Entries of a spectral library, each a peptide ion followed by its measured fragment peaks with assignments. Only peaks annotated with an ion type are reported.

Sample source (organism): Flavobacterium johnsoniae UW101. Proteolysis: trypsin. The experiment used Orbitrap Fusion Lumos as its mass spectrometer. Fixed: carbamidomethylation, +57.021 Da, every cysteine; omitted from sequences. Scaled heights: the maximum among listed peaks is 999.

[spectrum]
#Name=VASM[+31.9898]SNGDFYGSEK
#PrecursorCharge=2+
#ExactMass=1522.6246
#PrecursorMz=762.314
mass       norm. int. label
================================
1103.4554  999        y10
420.2068   972        y4
251.0684   838        internal SM[+31.9898]
730.3363   787        y6
143.1169   774        a2
583.2689   773        y5
902.3827   749        y8
171.1117   704        b2
1016.4249  465        y9
1353.5146  430        y12
223.0735   429        internal SM[+31.9898]-CO
258.1434   306        b3
363.1855   297        y3
304.0947   264        internal ASM[+31.9898]-H2O
845.3611   258        y7
1266.4832  237        y11
147.1117   210        y1
240.1330   209        b3-H2O
402.1961   187        y4-H2O
233.0578   173        internal SM[+31.9898]-H2O
338.1001   140        internal SM[+31.9898]S
1424.5514  137        y13
999.4016   136        y9-NH3
276.1537   135        y2
129.1012   128        y1-H2O
1085.4449  121        y10-H2O
320.0894   103        internal SM[+31.9898]S-H2O
403.1624   89         b4-H2O
374.1288   85         internal SNGD
130.0852   82         y1-NH3
565.2585   77         y5-H2O
1336.4994  73         y12-NH3
322.1052   63         internal ASM[+31.9898]
884.3722   63         y8-H2O
712.3248   63         y6-H2O
159.0755   61         internal AS
136.0747   59         immonium Y
1335.5066  56         y12-H2O
1249.4625  52         y11-NH3
437.1656   48         internal YGSE
287.0971   43         internal NGD
202.0810   42         internal SN
Estimated confidence: 0.90